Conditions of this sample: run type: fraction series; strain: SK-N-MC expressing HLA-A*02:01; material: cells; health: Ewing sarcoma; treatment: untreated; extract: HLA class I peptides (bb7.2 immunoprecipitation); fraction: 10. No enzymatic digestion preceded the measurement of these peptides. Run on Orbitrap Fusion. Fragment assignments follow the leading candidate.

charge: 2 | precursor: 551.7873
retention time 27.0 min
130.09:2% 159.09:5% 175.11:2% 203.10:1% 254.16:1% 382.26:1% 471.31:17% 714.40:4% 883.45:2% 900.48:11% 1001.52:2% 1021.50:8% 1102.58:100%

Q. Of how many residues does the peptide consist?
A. 9 amino acid residues.

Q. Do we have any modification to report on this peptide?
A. None to report.

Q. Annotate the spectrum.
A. [(1102.58, "precursor"), (471.31, "y4"), (900.48, "y7"), (159.09, "immonium W"), (714.40, "y6"), (1001.52, "y8"), (883.45, "y7-NH3"), (175.11, "a2"), (382.26, "internal PRK"), (203.10, "b2")]

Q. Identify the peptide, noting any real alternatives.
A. {"TTWQDPRKA": 0.99}

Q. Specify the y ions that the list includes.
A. y4, y6, y7 and y8.

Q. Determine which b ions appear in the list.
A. b2.